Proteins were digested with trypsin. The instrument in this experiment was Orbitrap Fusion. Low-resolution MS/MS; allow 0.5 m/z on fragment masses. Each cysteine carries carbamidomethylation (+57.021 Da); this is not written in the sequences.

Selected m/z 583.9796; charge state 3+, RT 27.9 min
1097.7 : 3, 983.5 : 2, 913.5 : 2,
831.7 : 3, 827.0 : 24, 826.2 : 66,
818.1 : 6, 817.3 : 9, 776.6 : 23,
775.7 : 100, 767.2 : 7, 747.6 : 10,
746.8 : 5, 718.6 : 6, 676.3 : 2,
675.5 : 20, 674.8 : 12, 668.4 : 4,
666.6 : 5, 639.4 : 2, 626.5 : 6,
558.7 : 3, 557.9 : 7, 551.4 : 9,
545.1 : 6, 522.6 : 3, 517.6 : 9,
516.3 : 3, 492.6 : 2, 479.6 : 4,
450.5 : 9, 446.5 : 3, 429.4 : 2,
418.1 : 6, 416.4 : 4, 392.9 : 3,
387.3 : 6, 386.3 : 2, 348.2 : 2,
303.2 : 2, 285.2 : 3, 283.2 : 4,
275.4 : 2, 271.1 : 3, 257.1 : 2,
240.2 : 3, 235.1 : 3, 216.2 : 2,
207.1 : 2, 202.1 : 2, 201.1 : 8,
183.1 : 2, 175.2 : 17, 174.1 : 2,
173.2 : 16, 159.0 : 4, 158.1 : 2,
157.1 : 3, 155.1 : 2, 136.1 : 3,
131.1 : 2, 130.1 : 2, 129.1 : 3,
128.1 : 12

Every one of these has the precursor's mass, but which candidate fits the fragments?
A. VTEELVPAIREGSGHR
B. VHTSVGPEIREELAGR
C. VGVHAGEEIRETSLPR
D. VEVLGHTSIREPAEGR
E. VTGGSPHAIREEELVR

Option E. The number of matched b and y ions is 5 for A, 6 for B, 9 for C, 5 for D and 12 for E.

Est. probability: 0.99
Peak labels:
175.2,y1 +R
387.3,y3 +LV
516.3,y4 +E
522.6,y8^2
557.9,y9^2 +A
626.5,y10^2 +H
674.8,y11^2 +P
450.5,y11^3
718.6,y12^2 +S
746.8,y13^2 +G
775.7,y14^2 +G
517.6,y14^3
826.2,y15^2 +T
551.4,y15^3
201.1,b2 +VT
157.1,y1-18
183.1,b2-18
240.2,b3-18
173.2,a2
817.3,y15-18^2 or y15-17^2